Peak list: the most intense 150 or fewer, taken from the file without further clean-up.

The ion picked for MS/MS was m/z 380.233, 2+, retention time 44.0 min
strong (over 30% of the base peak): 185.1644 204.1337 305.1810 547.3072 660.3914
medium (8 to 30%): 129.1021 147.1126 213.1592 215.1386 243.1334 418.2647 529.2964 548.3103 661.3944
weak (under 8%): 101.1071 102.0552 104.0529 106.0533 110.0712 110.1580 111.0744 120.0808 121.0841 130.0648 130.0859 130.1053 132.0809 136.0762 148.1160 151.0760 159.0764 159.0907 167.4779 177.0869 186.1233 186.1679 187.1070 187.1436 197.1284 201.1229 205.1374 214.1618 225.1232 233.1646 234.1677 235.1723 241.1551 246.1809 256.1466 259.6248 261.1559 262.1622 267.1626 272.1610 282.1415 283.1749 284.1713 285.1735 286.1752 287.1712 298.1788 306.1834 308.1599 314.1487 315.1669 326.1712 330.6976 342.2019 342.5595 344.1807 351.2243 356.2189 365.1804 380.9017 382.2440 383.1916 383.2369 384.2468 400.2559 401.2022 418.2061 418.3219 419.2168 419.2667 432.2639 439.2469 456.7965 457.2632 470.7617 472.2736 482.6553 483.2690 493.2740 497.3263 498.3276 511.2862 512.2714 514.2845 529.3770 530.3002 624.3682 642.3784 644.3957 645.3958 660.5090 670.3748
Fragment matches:
* 101.11 = K immonium
* 102.06 = E immonium
* 129.10 = y1-H2O
* 130.09 = y1-NH3
* 130.11 = y1-H2O+i
* 147.11 = y1
* 148.12 = y1+i
* 159.08 = int(TG)
* 185.16 = a2
* 186.12 = y2-H2O
* 186.17 = a2+i
* 187.11 = y2-NH3
* 187.14 = int(LT-CO)
* 197.13 = int(LT-H2O)
* 201.12 = y4-NH3^2
* 204.13 = y2
* 205.14 = y2+i
* 213.16 = b2
* 214.16 = b2+i
* 215.14 = int(LT)
* 225.12 = int(LE-H2O)
* 243.13 = int(LE)
* 272.16 = int(LTG)
* 287.17 = y3-H2O
* 305.18 = y3
* 306.18 = y3+i
* 326.17 = int(ELT-H2O)
* 330.70 = y6^2
* 342.20 = b3
* 344.18 = int(ELT)
* 356.22 = int(LEL)
* 400.26 = y4-H2O
* 401.20 = int(ELTG)
* 418.26 = y4
* 419.27 = y4+i
* 457.26 = int(LELT)
* 529.30 = y5-H2O
* 530.30 = y5-H2O+i
* 547.31 = y5
* 548.31 = y5+i
* 642.38 = y6-H2O
* 660.39 = y6
* 661.39 = y6+i
Best candidate: VLELTGK, 0.99
Mods: none; Intensity explained: 88%; Bond coverage: 6 of 6; Protein match: Glutamine amidotransferase-like class 1 domain-containing protein 3, mitochondrial (GATD3, P0DPI2); Taxon: Homo sapiens; Residues whose order the peaks leave open: none

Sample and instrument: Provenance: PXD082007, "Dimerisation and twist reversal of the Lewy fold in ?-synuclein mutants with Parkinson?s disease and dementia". The specimen is from Homo sapiens. The sample: material: brain; extract: sarkosyl-insoluble fraction; clinical group: Parkinson's disease; method: label-free LC-MS/MS, Q Exactive Plus. Digested with trypsin. Note that fragmentation was by HCD.